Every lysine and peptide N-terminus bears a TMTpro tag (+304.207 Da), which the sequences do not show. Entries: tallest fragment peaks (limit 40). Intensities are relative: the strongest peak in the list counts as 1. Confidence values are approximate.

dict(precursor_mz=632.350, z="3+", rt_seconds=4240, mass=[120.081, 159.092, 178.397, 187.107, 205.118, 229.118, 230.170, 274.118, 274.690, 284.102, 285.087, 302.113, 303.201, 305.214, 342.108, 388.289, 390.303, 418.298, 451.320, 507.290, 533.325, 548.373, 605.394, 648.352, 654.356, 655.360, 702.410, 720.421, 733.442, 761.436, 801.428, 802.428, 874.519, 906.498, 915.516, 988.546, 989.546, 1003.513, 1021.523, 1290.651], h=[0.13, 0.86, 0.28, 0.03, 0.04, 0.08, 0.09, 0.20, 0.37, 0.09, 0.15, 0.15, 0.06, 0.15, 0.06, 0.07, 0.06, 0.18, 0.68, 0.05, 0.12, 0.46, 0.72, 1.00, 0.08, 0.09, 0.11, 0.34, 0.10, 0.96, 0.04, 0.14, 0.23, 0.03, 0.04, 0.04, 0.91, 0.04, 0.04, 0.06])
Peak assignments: 451.32 [y1], 548.37 [y2], 274.69 [y2++], 605.39 [y3], 303.20 [y3++], 720.42 [y4], 906.50 [y5], 1021.52 [y6], 418.30 [b1], 533.33 [b2], 648.35 [b3], 761.44 [b4], 874.52 [b5], 989.55 [b6], 1290.65 [b8], 702.41 [y4-H2O], 1003.51 [y6-H2O], 390.30 [a1], 733.44 [a4], 229.12 [int DL], 274.12 [int DW-CO], 302.11 [int DW], 159.09 [imm W], 305.21 [tag ion]
Likeliest peptide: IDDLLDWDGPK - confident
Monoisotopic mass: 1894.0333 Da
Share of listed intensity explained: 85%
Backbone bonds with an ion: 10 of 10
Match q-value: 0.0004
Protein's organism: Saccharomyces cerevisiae
Measured neutral mass: 1894.028 Da

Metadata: This one is from Saccharomyces cerevisiae. The study profiles proteome and phosphoproteome changes during S-phase progression and mitotic arrest in budding yeast. Triplicate cultures were synchronized in G1 with alpha factor and released into fresh medium (harvested at 30 and 40 min, early and late S-phase) or into nocodazole (harvested at 90 min, mitotic arrest). Samples were multiplexed with TMT isobaric tags. Sample conditions: strain: W303; material: cells; genotype: wild type; medium: YEPD (yeast extract, peptone, glucose); method: TMT isobaric labelling. The digesting enzyme was trypsin. Fragmentation used: HCD.